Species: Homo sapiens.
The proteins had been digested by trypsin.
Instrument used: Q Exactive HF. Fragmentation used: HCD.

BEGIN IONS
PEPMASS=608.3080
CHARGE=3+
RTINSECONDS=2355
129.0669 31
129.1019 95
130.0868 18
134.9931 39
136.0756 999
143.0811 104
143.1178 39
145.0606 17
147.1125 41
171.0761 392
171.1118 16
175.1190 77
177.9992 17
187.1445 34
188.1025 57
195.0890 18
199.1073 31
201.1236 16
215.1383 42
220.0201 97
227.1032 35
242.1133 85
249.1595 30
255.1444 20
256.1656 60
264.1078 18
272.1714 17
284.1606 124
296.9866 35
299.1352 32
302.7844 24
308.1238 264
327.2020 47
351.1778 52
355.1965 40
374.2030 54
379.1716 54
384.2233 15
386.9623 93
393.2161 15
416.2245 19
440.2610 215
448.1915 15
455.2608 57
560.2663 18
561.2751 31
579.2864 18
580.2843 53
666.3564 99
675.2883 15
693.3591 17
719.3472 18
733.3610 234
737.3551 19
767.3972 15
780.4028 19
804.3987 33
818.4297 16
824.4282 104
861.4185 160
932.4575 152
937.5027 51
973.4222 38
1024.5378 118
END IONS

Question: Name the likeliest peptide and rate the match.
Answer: SGYIPSGHSLGTPEPAPR
Est. probability: 99%
Alternative assignments: none in contention

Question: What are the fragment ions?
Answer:
mz,ion
136.0756,imm. Y
143.1178,internal LG-CO
145.0606,b_2
171.1118,internal LG
175.1190,y_1
195.0890,internal GH
199.1073,internal TP
201.1236,internal SL
227.1032,internal PE
242.1133,internal PSG
255.1444,y_2-NH3
272.1714,y_2
308.1238,b_3
355.1965,internal IPSG
379.1716,internal PSGH
440.2610,y_4
579.2864,b_12²⁺
666.3564,y_6
767.3972,y_7
824.4282,y_8
937.5027,y_9
1024.5378,y_10

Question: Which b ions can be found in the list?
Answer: b2, b3 and b12.

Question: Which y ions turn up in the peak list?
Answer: y1, y2, y4, y6, y7, y8, y9 and y10.

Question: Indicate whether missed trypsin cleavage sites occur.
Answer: The peptide contains none.